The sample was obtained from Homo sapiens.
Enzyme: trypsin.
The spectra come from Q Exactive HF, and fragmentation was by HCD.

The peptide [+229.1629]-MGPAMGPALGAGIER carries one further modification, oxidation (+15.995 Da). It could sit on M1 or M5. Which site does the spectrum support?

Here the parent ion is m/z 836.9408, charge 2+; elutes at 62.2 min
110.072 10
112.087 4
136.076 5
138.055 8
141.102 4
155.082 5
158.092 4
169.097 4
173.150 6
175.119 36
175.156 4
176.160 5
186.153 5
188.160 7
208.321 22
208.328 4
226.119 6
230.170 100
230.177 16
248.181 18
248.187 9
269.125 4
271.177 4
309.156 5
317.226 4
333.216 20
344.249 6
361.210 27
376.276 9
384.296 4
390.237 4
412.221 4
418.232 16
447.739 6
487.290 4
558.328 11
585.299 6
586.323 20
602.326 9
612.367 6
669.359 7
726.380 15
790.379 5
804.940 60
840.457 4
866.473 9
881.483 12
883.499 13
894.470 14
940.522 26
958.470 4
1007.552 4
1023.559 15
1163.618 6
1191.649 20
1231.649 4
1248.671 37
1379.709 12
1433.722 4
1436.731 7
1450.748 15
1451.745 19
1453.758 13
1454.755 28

b1 at 361.210, b2 at 418.232 and b4 at 586.323 can be matched with the modification on M5, but not with it on M1. The modification is on M5: [+229.1629]-MGPAM[+15.9949]GPALGAGIER.

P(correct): 0.99
Annotated peaks: 175.119 (y1), 602.326 (y6), 883.499 (y9), 940.522 (y10), 361.210 (b1), 418.232 (b2), 586.323 (b4), 790.379 (b6), 958.470 (b8), 158.092 (y1-NH3), 585.299 (y6-NH3), 866.473 (y9-NH3), 1023.559 (y11-CH4SO), 1191.649 (y13-CH4SO), 1248.671 (y14-CH4SO), 669.359 (b5-CH4SO), 726.380 (b6-CH4SO), 894.470 (b8-CH4SO), 1007.552 (b9-CH4SO), 333.216 (a1), 390.237 (a2), 487.290 (a3), 558.328 (a4), 804.940 (parent-CH4SO^2), 226.119 (internal GPA), 112.087 (immonium R-NH3), 230.170 (whole tag)